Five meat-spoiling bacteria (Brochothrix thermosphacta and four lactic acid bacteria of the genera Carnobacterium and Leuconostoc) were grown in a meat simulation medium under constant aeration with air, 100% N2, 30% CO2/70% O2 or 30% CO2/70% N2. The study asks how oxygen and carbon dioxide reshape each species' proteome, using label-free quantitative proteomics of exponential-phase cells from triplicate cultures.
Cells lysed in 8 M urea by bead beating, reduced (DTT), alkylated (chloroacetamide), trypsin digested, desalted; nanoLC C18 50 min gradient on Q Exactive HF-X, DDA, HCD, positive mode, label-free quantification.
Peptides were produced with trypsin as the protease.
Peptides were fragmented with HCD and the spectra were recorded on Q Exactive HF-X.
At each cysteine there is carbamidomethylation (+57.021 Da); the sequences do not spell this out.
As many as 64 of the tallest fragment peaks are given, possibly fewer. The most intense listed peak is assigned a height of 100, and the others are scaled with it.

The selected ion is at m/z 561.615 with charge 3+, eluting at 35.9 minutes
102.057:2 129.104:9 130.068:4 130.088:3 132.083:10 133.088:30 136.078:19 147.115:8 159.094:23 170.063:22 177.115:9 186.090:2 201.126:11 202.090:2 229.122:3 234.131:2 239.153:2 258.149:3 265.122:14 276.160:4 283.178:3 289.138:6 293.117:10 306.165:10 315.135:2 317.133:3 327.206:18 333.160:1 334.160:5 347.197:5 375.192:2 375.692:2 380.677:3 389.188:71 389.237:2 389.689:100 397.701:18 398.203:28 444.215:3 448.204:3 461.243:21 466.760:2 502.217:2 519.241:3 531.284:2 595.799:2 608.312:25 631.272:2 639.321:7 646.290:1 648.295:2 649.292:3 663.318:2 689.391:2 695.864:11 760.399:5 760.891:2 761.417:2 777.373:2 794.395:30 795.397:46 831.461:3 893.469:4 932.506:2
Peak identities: 306.165 y2, 689.391 y6, 831.461 y8, 932.506 y9, 466.760 y9^2, 531.284 y10^2, 595.799 y11^2, 639.321 y12^2, 695.864 y13^2, 293.117 b2, 289.138 y2-17, 375.192 y3-18, 265.122 a2, 102.057 Imm-E, 136.078 Imm-Y
Match: YELSEETAAKPASMR
ID confidence: 90%
Modifications: none; Chemical formula: C71H115N19O26S; Intensity explained: 14%; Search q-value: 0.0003